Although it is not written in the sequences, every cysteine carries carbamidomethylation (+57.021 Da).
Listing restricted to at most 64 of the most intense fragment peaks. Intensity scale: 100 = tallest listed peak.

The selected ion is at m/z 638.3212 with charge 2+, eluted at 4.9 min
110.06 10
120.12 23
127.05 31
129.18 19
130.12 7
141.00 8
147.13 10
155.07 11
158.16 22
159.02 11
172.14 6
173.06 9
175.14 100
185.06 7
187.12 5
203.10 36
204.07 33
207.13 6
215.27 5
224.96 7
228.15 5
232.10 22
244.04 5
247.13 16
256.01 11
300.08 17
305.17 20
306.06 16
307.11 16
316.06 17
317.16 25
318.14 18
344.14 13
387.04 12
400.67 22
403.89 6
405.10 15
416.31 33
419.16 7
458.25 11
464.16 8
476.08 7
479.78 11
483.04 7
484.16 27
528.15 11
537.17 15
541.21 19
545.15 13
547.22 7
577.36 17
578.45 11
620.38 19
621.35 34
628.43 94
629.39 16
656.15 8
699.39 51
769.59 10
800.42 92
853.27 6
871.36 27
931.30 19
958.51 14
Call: AMDSATAPDKIR [0.99]
Monoisotopic mass: 1274.6289 Da
Error: -0.8 ppm
Cleavages seen: 7 of 11
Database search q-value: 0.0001
Residues the ladder does not order: A1-M2, P8-D9, K10-R12
Fragment assignments:
110.06 10 ?
120.12 23 ?
127.05 31 ?
129.18 19 ?
130.12 7 ?
141.00 8 ?
147.13 10 ?
155.07 11 ?
158.16 22 y1-NH3
159.02 11 ?
172.14 6 ?
173.06 9 ?
175.14 100 y1 or a2
185.06 7 b2-H2O
187.12 5 ?
203.10 36 b2
204.07 33 ?
207.13 6 ?
215.27 5 ?
224.96 7 ?
228.15 5 ?
232.10 22 ?
244.04 5 ?
247.13 16 ?
256.01 11 ?
300.08 17 b3-H2O
305.17 20 ?
306.06 16 ?
307.11 16 ?
316.06 17 ?
317.16 25 ?
318.14 18 b3
344.14 13 ?
387.04 12 ?
400.67 22 y7 2+
403.89 6 ?
405.10 15 b4
416.31 33 y3
419.16 7 ?
458.25 11 b5-H2O
464.16 8 ?
476.08 7 b5
479.78 11 y9 2+
483.04 7 ?
484.16 27 ?
528.15 11 ?
537.17 15 ?
541.21 19 ?
545.15 13 ?
547.22 7 ?
577.36 17 b6
578.45 11 ?
620.38 19 ?
621.35 34 ?
628.43 94 y5
629.39 16 ?
656.15 8 ?
699.39 51 y6
769.59 10 ?
800.42 92 y7
853.27 6 ?
871.36 27 ?
931.30 19 ?
958.51 14 y9

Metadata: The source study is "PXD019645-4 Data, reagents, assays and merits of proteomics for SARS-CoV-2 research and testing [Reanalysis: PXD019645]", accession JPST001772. Enzyme used for proteolysis: trypsin. Spectra from Orbitrap Fusion Lumos. Expect fragment mass errors of up to 0.5 m/z.